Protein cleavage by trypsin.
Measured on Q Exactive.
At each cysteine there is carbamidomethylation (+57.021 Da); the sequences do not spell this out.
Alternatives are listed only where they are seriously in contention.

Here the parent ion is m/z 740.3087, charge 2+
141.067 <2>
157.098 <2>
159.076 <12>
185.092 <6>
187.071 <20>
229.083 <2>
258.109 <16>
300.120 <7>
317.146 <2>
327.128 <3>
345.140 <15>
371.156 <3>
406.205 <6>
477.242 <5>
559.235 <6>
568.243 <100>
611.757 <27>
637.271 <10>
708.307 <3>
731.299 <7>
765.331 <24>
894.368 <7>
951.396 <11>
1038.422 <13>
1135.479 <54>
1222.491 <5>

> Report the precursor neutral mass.
Using (m/z − 1.00728) × 2, the mass is 1478.603 Da.

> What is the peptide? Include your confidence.
  GEASPSGEGACAGSSR (99%)

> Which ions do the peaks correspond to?
157.098 → int SP-CO
159.076 → a2
185.092 → int SP
187.071 → b2
258.109 → b3
317.146 → a4
327.128 → b4-H2O
345.140 → b4
371.156 → int PSGE
406.205 → y4
477.242 → y5
559.235 → y12-H2O(2+)
568.243 → y12(2+)
611.757 → y13(2+)
637.271 → y6
708.307 → y7
731.299 → prec-H2O(2+)
765.331 → y8
894.368 → y9
951.396 → y10
1038.422 → y11
1135.479 → y12

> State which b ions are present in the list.
b2, b3 and b4.

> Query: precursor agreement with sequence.
Referenced to the computed m/z of 740.3101, the error is -1.8 ppm.

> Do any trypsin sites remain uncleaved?
No missed sites.

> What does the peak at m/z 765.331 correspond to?
The peak at m/z 765.331 comes from y8, that is, the last 8 residues (GACAGSSR), charge 1+.